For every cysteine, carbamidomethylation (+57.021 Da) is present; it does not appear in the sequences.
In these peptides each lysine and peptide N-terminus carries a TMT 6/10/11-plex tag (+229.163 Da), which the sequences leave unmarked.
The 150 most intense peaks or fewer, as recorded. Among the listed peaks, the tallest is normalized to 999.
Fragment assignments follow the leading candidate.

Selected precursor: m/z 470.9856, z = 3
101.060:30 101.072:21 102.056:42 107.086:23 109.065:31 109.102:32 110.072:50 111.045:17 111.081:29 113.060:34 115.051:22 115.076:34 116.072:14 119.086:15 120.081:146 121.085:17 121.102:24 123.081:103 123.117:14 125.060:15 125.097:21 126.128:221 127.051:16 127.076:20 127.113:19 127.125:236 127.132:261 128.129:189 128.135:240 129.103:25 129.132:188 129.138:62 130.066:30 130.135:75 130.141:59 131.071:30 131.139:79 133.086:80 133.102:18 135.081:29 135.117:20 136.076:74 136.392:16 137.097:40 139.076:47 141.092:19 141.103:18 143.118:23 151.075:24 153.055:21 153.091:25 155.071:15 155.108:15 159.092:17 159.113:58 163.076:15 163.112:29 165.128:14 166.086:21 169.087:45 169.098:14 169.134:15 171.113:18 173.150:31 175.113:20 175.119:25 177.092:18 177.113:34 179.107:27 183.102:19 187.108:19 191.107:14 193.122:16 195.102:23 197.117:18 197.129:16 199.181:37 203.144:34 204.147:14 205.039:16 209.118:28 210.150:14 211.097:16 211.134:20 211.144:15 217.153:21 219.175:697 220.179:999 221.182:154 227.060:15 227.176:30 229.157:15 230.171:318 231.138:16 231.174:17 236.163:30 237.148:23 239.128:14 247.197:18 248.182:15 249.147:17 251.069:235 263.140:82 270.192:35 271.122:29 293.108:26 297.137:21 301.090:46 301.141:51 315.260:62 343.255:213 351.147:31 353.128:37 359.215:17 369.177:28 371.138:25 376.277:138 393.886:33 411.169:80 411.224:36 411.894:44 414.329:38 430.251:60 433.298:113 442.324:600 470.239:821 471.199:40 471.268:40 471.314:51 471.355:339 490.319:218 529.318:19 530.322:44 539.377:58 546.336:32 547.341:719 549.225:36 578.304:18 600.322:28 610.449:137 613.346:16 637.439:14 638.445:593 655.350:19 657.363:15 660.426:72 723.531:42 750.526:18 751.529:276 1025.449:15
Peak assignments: 376.277 y1, 433.298 y2, 217.153 y2++, 490.319 y3, 547.341 y4, 660.426 y5, 343.255 b1, 442.324 b2, 539.377 b3, 638.445 b4, 751.529 b5, 237.148 y3-NH3++, 315.260 a1, 414.329 a2, 610.449 a4, 723.531 a5, 230.171 cleaved tag, 126.128 reporter, 127.125 reporter, 127.132 reporter, 128.129 reporter, 128.135 reporter, 129.132 reporter, 129.138 reporter, 130.135 reporter, 130.141 reporter, 131.139 reporter, 231.174 cleaved tag isotope
Candidates, best first: {"LVPVLIGGGK": "secure"}
Modified residues: only the fixed ones; Molecular formula: C61[13C]8H121N13[15N]2O15; Theoretical neutral mass: 1409.9376 Da; Bond coverage: 9 of 9; Protein: Pilus assembly protein PilY (pilY1, Q0KEK2); Position in protein: 1044-1053; Species: Cupriavidus necator; Precursor neutral mass: 1409.935 Da

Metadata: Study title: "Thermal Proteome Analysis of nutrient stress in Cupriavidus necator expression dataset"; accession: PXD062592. Sample: Cupriavidus necator H16. The study examines how Cupriavidus necator H16 responds to nitrogen limitation, which induces PHA bioplastic production. Cells were grown 48 h in minimal gluconate medium with full or limited ammonium. They were compared by expression proteomics and by TMT-labelled thermal proteome profiling of intact cells across a heat gradient. The sample: strain: H16; material: cells. Cleaved with trypsin. The measurements were made on Q Exactive. Fragments with a clear isotope pattern were recalculated as singly charged ions.